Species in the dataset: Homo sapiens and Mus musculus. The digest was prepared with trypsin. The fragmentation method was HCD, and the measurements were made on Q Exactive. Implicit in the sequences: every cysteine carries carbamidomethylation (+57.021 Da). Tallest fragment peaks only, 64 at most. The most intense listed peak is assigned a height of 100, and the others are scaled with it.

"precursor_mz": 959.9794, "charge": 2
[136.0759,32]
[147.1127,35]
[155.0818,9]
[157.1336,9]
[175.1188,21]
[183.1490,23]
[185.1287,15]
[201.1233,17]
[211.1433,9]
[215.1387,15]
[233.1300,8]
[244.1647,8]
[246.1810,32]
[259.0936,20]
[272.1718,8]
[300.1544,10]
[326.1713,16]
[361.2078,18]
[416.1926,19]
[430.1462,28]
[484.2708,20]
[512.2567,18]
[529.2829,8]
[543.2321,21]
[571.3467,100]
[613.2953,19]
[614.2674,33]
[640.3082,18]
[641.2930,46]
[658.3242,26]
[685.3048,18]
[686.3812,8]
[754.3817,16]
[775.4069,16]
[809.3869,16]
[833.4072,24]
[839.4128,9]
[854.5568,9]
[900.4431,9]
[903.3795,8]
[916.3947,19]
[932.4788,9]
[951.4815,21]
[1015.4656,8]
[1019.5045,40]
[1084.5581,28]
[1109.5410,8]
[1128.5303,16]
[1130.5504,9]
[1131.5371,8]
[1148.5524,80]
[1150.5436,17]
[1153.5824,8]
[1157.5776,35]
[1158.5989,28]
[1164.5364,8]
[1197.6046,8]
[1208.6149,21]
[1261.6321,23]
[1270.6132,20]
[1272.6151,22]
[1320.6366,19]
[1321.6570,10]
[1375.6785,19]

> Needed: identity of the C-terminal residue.
Residue: lysine (K).

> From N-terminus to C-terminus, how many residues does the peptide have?
A total of 17 residues.

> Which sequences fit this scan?
LEGPFNIESVM(+15.99)DPIDVK
Certainty: firm

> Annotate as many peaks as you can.
571.3467 [y5]; 1148.5524 [y10]; 641.2930 [b6-NH3]; 1019.5045 [y9]; 147.1127 [y1]; 246.1810 [y2]; 1084.5581 [y10-CH4SO]; 658.3242 [b6]; 833.4072 [y7]; 1261.6321 [y11]; 183.1490 [internal PI-CO]; 416.1926 [internal GPFN]; 1375.6785 [y12]; 361.2078 [y3]; 640.3082 [b6-H2O]; 754.3817 [b7-NH3]; 326.1713 [internal DPI]; 215.1387 [a2]; 300.1544 [b3]; 932.4788 [y8]; 155.0818 [internal GP]; 1130.5504 [y10-H2O]; 900.4431 [b8]; 211.1433 [internal PI]; 686.3812 [y6]; 1131.5371 [y10-NH3]

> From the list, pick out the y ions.
y1, y2, y3, y5, y6, y7, y8, y9, y10, y11 and y12.

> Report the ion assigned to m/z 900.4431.
The annotation at m/z 900.4431 is b8, which stands for the first 8 residues (LEGPFNIE), charge 1+.

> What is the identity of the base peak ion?
Peak m/z 571.3467 -> y5: the last 5 residues (PIDVK), charge 1+.

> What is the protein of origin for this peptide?
Glypican-4 (GPC4, O75487, Homo sapiens), residues 302 to 318; it is shared, with other genes numbering 3.